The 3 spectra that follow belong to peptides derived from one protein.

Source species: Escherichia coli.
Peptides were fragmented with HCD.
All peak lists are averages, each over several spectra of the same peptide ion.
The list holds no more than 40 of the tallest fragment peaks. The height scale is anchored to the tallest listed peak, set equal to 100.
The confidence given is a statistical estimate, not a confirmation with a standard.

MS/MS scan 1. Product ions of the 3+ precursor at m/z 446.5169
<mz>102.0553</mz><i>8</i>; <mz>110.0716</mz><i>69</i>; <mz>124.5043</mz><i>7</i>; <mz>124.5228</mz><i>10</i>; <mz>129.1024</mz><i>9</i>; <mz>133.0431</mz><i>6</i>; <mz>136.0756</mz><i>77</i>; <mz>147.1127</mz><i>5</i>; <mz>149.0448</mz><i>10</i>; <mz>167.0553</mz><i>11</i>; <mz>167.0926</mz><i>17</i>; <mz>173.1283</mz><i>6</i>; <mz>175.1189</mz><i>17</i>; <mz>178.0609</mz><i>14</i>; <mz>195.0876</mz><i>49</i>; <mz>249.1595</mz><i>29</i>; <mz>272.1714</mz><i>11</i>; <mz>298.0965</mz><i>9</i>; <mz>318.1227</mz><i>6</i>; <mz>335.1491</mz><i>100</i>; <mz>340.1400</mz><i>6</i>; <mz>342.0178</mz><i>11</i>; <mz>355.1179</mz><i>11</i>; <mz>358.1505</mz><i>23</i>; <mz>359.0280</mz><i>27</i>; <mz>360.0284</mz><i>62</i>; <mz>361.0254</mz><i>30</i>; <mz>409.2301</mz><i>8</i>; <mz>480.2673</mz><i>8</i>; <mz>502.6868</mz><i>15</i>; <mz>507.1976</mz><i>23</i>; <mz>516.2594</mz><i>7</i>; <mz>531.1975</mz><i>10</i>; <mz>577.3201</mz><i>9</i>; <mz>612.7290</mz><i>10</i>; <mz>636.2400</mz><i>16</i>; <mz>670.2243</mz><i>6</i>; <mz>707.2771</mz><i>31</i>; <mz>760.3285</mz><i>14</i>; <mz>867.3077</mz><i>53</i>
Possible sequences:
- LYGHC(+57.02)AEGDC(+57.02)R	secure
Peaks accounted for:
imm. E: 102.0553
imm. H: 110.0716
imm. C(cam): 133.0431
imm. Y: 136.0756
GH-CO internal: 167.0926
y1: 175.1189
GH internal: 195.0876
a2: 249.1595
HC(+57.02) internal: 298.0965
y2-NH3: 318.1227
y2: 335.1491
GHC(+57.02) internal: 355.1179
YGH internal: 358.1505
y8 2+: 502.6868
y4: 507.1976
y9 2+: 531.1975
y10 2+: 612.7290
y5: 636.2400
y6: 707.2771
y7: 867.3077

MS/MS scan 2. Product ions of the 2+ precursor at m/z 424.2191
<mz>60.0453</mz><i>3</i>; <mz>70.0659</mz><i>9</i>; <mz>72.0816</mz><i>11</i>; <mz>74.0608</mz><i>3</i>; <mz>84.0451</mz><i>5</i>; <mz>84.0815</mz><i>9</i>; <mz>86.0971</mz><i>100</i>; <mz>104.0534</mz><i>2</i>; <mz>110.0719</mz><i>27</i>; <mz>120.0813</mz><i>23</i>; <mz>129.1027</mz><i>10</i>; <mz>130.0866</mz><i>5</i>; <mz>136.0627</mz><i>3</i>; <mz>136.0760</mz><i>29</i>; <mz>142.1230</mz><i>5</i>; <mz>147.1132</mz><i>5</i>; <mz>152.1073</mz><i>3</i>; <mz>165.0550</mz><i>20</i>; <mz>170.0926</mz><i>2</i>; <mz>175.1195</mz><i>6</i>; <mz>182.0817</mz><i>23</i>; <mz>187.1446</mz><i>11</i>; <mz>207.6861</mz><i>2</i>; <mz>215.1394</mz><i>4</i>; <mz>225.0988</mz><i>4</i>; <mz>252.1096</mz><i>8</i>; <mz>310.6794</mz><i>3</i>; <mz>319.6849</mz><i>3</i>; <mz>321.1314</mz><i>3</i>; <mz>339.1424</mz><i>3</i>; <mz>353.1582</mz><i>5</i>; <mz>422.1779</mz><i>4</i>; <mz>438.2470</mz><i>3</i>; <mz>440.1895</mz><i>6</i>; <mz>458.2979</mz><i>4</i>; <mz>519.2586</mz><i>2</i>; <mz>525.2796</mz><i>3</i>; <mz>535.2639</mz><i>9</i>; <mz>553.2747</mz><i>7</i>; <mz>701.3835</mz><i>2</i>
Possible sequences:
- LTNHSLY	secure
Peaks accounted for:
imm. S: 60.0453
imm. T: 74.0608
imm. L/I: 86.0971
imm. H: 110.0719
imm. Y: 136.0760
y1: 182.0817
a2: 187.1446
b2: 215.1394
HS internal: 225.0988
NH internal: 252.1096
NHS-H2O internal: 321.1314
NHS internal: 339.1424
TNH internal: 353.1582
TNHS internal: 440.1895
y4: 519.2586
a5: 525.2796
b5-H2O: 535.2639
b5: 553.2747

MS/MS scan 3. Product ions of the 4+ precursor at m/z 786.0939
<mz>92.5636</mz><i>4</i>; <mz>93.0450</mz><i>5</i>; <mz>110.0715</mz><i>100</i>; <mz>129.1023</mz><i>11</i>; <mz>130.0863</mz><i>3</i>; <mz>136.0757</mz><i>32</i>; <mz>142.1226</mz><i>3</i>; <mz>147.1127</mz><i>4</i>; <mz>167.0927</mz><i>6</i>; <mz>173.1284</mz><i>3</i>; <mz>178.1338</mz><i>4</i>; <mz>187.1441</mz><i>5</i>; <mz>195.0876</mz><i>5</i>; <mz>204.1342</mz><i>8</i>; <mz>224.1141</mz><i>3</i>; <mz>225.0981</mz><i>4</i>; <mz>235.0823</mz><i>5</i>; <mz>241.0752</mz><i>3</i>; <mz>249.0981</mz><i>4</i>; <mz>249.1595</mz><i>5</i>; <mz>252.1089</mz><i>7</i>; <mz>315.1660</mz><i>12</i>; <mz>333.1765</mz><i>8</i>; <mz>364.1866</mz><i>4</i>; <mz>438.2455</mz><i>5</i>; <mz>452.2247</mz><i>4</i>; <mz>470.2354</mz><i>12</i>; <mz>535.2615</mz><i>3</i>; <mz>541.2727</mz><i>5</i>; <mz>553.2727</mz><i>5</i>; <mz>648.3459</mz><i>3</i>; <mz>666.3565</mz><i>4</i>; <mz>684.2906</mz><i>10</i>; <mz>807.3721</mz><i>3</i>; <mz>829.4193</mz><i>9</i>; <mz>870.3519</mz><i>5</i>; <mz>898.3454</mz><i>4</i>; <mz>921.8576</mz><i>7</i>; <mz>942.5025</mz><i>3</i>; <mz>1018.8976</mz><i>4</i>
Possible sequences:
- LTNHSLYLYGHCAEGDC(+57.02)REDEHAHEGK	secure
Peaks accounted for:
imm. H: 110.0715
y1-H2O: 129.1023
y1-NH3: 130.0863
imm. Y: 136.0757
y1: 147.1127
y3 2+: 167.0927
a2: 187.1441
GH internal: 195.0876
y2: 204.1342
NH-CO internal: 224.1141
HS internal: 225.0981
HC internal: 241.0752
NH internal: 252.1089
y3-H2O: 315.1660
y3: 333.1765
SLY internal: 364.1866
y4-H2O: 452.2247
y4: 470.2354
b5-H2O: 535.2615
y5: 541.2727
b5: 553.2727
b6-H2O: 648.3459
b6: 666.3565
y11 2+: 684.2906
y7: 807.3721
b7: 829.4193
y15 2+: 870.3519
y16 2+: 921.8576
b8: 942.5025
y18 2+: 1018.8976

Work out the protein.
Ferric uptake regulation protein (fur, P0A9A9).

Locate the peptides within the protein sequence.
LTNHSLY (122-128), LTNHSLYLYGHCAEGDCREDEHAHEGK (122-148), LYGHCAEGDCR (129-139).

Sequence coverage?
Coverage: 27 of 148 residues, 18%.